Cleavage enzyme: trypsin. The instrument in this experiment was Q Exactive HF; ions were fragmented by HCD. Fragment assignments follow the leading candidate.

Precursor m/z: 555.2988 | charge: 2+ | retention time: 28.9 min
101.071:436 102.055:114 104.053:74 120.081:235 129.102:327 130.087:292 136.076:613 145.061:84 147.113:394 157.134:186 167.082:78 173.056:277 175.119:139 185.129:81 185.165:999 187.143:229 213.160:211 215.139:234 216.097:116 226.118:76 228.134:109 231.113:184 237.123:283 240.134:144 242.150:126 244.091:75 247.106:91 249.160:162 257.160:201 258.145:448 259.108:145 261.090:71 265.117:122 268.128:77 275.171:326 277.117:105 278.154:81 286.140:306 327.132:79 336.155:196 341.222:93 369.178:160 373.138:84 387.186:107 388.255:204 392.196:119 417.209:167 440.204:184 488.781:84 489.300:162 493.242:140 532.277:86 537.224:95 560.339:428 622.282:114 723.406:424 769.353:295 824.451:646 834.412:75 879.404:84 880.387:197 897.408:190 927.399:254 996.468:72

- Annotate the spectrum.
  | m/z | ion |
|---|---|
| 147.113 | y1 |
| 275.171 | y2 |
| 388.255 | y3 |
| 489.300 | y4 |
| 560.339 | y5 |
| 723.406 | y6 |
| 824.451 | y7 |
| 173.056 | b2 |
| 286.140 | b3 |
| 387.186 | b4 |
| 129.102 | y1-H2O |
| 130.087 | y1-NH3 |
| 257.160 | y2-H2O |
| 488.781 | y9-H2O++ |
| 268.128 | b3-H2O |
| 369.178 | b4-H2O |
| 145.061 | a2 |
| 258.145 | a3 |
| 336.155 | int(TYA) |
| 101.071 | imm Q |
| 136.076 | imm Y |

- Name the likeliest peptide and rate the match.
  * DGLTYATLQK | 90%

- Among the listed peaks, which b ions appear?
  b2, b3 and b4.